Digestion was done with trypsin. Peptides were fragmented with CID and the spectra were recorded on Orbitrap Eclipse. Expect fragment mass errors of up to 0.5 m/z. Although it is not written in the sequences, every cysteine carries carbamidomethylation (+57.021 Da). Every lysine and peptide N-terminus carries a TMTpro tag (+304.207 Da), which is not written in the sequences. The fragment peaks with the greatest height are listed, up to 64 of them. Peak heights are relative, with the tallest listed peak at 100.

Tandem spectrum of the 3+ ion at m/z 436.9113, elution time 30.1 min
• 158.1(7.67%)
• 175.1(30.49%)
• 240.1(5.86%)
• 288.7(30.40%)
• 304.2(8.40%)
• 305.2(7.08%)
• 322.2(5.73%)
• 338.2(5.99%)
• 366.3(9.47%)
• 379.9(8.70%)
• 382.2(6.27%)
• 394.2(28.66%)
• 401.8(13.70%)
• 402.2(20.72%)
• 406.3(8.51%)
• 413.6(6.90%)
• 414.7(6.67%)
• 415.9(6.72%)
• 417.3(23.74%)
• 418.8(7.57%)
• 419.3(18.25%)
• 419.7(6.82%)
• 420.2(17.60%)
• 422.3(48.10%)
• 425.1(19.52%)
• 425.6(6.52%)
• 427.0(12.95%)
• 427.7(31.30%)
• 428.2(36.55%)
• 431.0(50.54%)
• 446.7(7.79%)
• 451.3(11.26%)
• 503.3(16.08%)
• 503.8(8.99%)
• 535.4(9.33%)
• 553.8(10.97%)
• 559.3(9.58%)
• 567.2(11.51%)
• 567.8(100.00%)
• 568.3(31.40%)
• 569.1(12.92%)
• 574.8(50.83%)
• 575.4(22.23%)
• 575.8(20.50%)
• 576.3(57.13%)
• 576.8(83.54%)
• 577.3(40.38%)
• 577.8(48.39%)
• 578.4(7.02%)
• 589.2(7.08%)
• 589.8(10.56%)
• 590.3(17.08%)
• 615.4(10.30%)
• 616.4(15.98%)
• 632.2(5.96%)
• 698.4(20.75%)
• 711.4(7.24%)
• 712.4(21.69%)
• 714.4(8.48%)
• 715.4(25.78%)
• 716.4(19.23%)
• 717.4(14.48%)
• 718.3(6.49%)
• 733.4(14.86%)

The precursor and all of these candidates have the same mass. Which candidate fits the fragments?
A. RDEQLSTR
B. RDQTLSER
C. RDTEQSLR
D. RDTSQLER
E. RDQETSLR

The answer is D. Series b and y, matched ions: 7 for A, 8 for B, 8 for C, 12 for D and 7 for E.

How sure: 0.99
Ion assignments:
- y1+, 175.1
- y2+, 304.2
- y3+, 417.3
- y5+, 632.2
- y6+, 733.4
- y7++, 425.1
- b2+, 576.3
- b2++, 288.7
- b5++, 446.7
- b6++, 503.3
- b7++, 567.8
- y1-NH3+, 158.1
- prec-H2O+++, 431.0